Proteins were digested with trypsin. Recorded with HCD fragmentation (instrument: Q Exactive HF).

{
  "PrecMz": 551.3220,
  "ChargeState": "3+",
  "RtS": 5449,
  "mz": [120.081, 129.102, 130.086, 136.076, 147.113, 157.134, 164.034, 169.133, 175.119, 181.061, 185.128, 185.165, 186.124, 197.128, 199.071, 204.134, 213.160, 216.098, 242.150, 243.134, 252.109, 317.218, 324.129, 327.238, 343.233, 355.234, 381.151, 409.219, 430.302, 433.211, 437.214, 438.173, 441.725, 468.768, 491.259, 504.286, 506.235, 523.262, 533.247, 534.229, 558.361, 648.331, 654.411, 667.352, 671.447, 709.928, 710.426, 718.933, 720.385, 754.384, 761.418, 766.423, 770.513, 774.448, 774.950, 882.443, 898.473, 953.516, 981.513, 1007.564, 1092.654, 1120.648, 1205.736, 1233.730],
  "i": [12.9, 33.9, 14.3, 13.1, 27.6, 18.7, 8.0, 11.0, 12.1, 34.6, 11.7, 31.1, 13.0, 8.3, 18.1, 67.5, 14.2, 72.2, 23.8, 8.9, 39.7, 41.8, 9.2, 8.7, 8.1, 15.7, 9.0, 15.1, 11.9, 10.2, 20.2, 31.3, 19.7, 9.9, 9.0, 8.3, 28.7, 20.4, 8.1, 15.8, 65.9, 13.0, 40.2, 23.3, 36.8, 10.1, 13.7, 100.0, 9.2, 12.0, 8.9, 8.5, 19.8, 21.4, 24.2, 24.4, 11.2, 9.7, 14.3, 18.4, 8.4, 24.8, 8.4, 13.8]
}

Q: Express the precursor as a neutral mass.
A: 1650.944 Da, from (m/z − 1.00728) × 3.

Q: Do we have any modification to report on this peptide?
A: No, none.

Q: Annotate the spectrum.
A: 147.113 = y(1) | 204.134 = y(2) | 317.218 = y(3) | 430.302 = y(4) | 558.361 = y(6) | 671.447 = y(7) | 770.513 = y(8) | 654.411 = y(13)++ | 718.933 = y(14)++ | 216.098 = b(2) | 754.384 = b(7) | 882.443 = b(8) | 441.725 = b(8)++ | 981.513 = b(9) | 491.259 = b(9)++ | 129.102 = y(1)-H2O | 130.086 = y(1)-NH3 | 186.124 = y(2)-H2O | 709.928 = y(14)-H2O++ | 710.426 = y(14)-NH3++ | 774.448 = y(15)-NH3++ | 199.071 = b(2)-NH3 | 433.211 = b(8)-NH3++ | 953.516 = a(9) | 157.134 = internal AL-CO | 169.133 = internal PV-CO | 185.128 = internal AL | 185.165 = internal VI-CO | 197.128 = internal PV | 213.160 = internal VI | 242.150 = internal IGA | 355.234 = internal IGAL | 774.950 = y(15)-NH3++ 13C

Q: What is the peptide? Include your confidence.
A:
  SQEGRPVQVIGALIGK (confident, 99%)